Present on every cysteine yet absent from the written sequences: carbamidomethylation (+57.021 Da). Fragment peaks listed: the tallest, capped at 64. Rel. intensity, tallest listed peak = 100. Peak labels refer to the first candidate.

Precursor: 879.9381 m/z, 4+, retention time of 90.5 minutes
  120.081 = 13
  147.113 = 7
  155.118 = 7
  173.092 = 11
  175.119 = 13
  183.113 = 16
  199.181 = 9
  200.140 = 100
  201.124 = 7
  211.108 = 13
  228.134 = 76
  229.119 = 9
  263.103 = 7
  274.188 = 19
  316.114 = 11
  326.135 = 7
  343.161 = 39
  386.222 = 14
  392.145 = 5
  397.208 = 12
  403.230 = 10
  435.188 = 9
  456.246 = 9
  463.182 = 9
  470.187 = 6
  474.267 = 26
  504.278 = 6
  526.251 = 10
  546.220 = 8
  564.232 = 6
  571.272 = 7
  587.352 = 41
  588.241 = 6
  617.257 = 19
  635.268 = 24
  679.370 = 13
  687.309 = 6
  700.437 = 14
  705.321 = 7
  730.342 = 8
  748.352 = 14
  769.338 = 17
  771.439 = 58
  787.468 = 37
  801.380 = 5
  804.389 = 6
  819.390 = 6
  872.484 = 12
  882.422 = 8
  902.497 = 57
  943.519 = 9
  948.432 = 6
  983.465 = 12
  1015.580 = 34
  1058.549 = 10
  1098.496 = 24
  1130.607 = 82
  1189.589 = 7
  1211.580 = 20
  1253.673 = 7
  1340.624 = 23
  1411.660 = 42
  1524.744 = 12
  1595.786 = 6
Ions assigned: 175.119 -> y1+; 274.188 -> y2+; 343.161 -> int NLD; 403.230 -> y3+; 456.246 -> int NLDL; 463.182 -> int LSM(+15.99)D; 474.267 -> y4+; 587.352 -> y5+; 679.370 -> y12++; 700.437 -> y6+; 787.468 -> y7+; 902.497 -> y8+; 1015.580 -> y9+; 1130.607 -> y10+
Likeliest peptide: QMQTHVSDTSVVLSM(+15.99)DNNRNLDLDSIIAEVR
Match confidence: 55%
Alternatives: QM(+15.99)QTHVSDTSVVLSMDNNRNLDLDSIIAEVR - 35%
The fragments leave the site open.
Taxon: Homo sapiens; Measured neutral mass: 3515.723 Da

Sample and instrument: Sample from Homo sapiens. The sample: material: saliva; clinical group: healthy; fraction: 3. Fragmentation: HCD.